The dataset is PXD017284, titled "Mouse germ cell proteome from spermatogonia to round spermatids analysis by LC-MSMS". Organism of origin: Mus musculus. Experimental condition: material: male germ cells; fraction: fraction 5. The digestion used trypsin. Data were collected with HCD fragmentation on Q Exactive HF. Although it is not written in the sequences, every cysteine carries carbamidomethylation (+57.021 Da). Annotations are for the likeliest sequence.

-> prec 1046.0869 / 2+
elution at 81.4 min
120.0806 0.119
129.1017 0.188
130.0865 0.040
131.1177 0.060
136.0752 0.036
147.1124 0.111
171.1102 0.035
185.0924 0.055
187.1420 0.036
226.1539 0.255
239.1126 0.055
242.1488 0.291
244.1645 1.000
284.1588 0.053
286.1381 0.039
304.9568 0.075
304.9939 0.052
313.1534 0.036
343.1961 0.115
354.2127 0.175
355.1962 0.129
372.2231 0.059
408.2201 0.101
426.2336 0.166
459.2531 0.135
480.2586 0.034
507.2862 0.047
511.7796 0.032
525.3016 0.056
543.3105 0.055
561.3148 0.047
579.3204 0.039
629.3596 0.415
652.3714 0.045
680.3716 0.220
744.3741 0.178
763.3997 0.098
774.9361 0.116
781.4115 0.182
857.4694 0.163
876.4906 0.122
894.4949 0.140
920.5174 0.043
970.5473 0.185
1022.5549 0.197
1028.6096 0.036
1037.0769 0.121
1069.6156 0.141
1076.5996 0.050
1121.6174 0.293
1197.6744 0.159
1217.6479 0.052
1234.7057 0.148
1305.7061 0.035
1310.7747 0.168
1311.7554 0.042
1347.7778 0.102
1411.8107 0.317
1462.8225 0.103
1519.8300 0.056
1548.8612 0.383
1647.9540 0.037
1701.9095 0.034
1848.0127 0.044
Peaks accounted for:
* 129.1017 = y_1-H2O
* 130.0865 = y_1-NH3
* 147.1124 = y_1
* 171.1102 = int GL
* 226.1539 = y_2-H2O
* 239.1126 = int HT
* 242.1488 = b_2
* 244.1645 = y_2
* 286.1381 = int IDG
* 343.1961 = b_3
* 354.2127 = y_3-H2O
* 355.1962 = y_3-NH3
* 372.2231 = y_3
* 426.2336 = b_4-H2O
* 459.2531 = y_4
* 511.7796 = b_9^2+
* 525.3016 = b_5-H2O
* 543.3105 = b_5
* 561.3148 = b_10^2+
* 629.3596 = y_6
* 652.3714 = a_6
* 680.3716 = b_6
* 744.3741 = y_7
* 763.3997 = b_7-H2O
* 774.9361 = y_14^2+
* 781.4115 = b_7
* 857.4694 = y_8
* 876.4906 = b_8-H2O
* 894.4949 = b_8
* 970.5473 = y_9
* 1022.5549 = b_9
* 1037.0769 = parent-H2O^2+
* 1069.6156 = y_10
* 1121.6174 = b_10
* 1197.6744 = y_11
* 1234.7057 = b_11
* 1310.7747 = y_12
* 1347.7778 = b_12
* 1411.8107 = y_13
* 1462.8225 = b_13
* 1519.8300 = b_14
* 1548.8612 = y_14
* 1647.9540 = y_15
* 1848.0127 = b_17
Best candidate: LQTTVHTLQVIIDGLSQPK
Match probability: 99%
Modified residues: none; Elemental formula: C93H159N25O29; Calculated mass: 2090.1736 Da; Precursor error: -6.8 ppm; Matched intensity: 87%; Cleavages seen: 17 of 18; Measured neutral mass: 2090.159 Da; Order not shown by the fragments: L1-Q2